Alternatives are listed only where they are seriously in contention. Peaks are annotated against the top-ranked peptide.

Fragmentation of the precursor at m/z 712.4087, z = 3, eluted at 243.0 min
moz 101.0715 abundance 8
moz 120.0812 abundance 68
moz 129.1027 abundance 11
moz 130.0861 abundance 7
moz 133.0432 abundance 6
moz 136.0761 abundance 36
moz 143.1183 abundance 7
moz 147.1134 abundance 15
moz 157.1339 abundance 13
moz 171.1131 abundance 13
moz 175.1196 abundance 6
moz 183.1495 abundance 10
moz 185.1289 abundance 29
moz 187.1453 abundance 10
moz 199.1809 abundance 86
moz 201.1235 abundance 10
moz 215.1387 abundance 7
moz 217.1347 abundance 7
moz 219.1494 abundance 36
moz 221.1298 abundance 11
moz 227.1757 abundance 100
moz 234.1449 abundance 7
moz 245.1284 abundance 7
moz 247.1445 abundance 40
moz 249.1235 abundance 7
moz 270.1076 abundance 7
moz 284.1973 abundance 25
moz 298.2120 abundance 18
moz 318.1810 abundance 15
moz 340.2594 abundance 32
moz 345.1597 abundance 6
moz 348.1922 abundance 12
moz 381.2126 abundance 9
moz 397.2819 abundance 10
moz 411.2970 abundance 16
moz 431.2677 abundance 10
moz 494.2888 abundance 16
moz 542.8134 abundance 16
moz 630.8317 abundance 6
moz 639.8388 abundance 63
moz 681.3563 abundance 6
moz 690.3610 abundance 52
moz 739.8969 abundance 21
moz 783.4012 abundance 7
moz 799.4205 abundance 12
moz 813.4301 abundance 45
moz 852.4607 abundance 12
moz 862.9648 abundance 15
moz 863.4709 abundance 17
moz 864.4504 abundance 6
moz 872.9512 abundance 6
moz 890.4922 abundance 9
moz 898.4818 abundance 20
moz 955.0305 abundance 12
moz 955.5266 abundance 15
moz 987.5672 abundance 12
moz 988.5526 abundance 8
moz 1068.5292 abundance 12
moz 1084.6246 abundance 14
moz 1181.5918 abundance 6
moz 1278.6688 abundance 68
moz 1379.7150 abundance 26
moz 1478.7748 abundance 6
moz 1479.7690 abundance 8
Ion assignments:
| m/z | ion |
|---|---|
| 147.1134 | y1+ +K |
| 234.1449 | y2+ +S |
| 381.2126 | y3+ +F |
| 852.4607 | y7+ |
| 1068.5292 | y9+ +TD |
| 1278.6688 | y11+ +PL |
| 639.8388 | y11++ |
| 1379.7150 | y12+ +T |
| 690.3610 | y12++ |
| 1478.7748 | y13+ +V |
| 739.8969 | y13++ |
| 813.4301 | y14++ +F |
| 862.9648 | y15++ +V |
| 898.4818 | y16++ +A |
| 955.0305 | y17++ +L |
| 227.1757 | b2+ +LL |
| 340.2594 | b3+ +L |
| 411.2970 | b4+ +A |
| 129.1027 | y1-H2O+ |
| 130.0861 | y1-NH3+ |
| 630.8317 | y11-H2O++ |
| 681.3563 | y12-H2O++ |
| 199.1809 | a2+ |
| 143.1183 | AV-CO internal |
| 157.1339 | LA-CO internal |
| 171.1131 | AV internal |
| 185.1289 | LA internal |
| 187.1453 | LT-CO internal |
| 201.1235 | VT internal |
| 215.1387 | LT internal |
| 219.1494 | VF-CO internal |
| 247.1445 | VF internal |
| 284.1973 | LAV internal |
| 298.2120 | LLA internal |
| 318.1810 | AVF internal |
| 348.1922 | FVT internal |
| 397.2819 | LLAV internal |
| 431.2677 | LAVF internal |
| 120.0812 | imm(F) |
| 863.4709 | y15++ iso1 |
| 955.5266 | y17++ iso1 |
| 1479.7690 | y13+ iso1 |
ID: LLLAVFVTPLTDLRSDFSK
Assignment confidence: high
Could also be: none found
Molecular formula: C100H163N23O28 | Theoretical neutral mass: 2134.2038 Da | Matched intensity: 82% | Source protein: DNA mismatch repair protein Msh2 (MSH2, P43246) | Location: 431-449 | Organism: Homo sapiens | Precursor neutral mass: 2134.204 Da | Residues the ladder does not order: P9-L10, T11-D12, L13-D16

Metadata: Organism: Homo sapiens. Sample conditions: material: cells; extract: HLA class I bound peptides (immunoprecipitation); fraction: SCX fraction 3. Spectra were acquired by HCD fragmentation.